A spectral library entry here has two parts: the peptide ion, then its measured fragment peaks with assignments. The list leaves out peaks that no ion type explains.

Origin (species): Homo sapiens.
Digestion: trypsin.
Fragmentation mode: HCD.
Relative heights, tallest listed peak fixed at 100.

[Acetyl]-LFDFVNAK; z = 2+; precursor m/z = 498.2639
120.08 29 imm(F)
128.11 100 a1
129.10 6 y1-H2O
130.09 3 y1-NH3
147.11 6 y1
158.09 2 internal NA-CO
186.09 2 internal NA
201.12 2 y2-NH3
214.12 4 internal VN
218.15 8 y2
219.15 3 internal FV-CO
235.11 9 internal FD-CO
247.14 2 internal FV
263.10 16 internal FD
275.17 22 a2
285.16 4 b2-H2O
303.17 2 b2
315.17 8 y3-NH3
332.19 18 y3
361.19 4 internal FVN
362.17 6 internal DFV
410.17 6 internal FDF
414.23 2 y4-NH3
418.20 8 b3
431.26 8 y4
432.22 2 internal FVNA
476.21 3 internal DFVN
547.25 5 b4-H2O
578.33 14 y5
676.33 2 y6-NH3
693.36 27 y6
840.42 12 y7
Confidence: very strong, 99%

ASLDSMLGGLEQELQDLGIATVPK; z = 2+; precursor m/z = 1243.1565
129.10 11 y1-H2O
147.11 8 y1
159.08 6 b2
226.16 9 y2-H2O
244.17 100 y2
343.23 22 y3
444.28 19 y4
515.32 41 y5
587.25 24 b6-H2O
605.26 9 b6
685.42 20 y7
798.51 8 y8
832.39 8 b9
1041.58 9 y10
1154.67 8 y11
1540.80 22 y14
1541.79 23 y14 13C
1572.73 6 b15
1710.90 12 y16
Confidence: strong, 90%

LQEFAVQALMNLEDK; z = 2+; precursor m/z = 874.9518
101.07 20 imm(Q)
120.08 76 imm(F)
129.10 44 y1-H2O
130.09 17 y1-NH3
147.11 32 y1
157.13 13 internal AL-CO
171.11 11 internal AV
185.13 17 internal AL
215.14 13 internal LE-CO
225.12 37 b2-NH3
228.13 14 internal VQ
242.15 100 b2
243.13 11 internal LE
258.11 25 internal QE
262.14 16 y2
348.15 18 internal EFA
371.19 46 b3
373.17 13 y3-H2O
391.18 11 y3
405.18 10 internal QEF
504.26 16 y4
618.31 26 y5
749.35 31 y6
862.43 26 y7
915.46 11 y8-H2O
933.47 46 y8
1160.60 31 y10
1231.64 23 y11
1378.70 18 y12
Confidence: very strong, 99%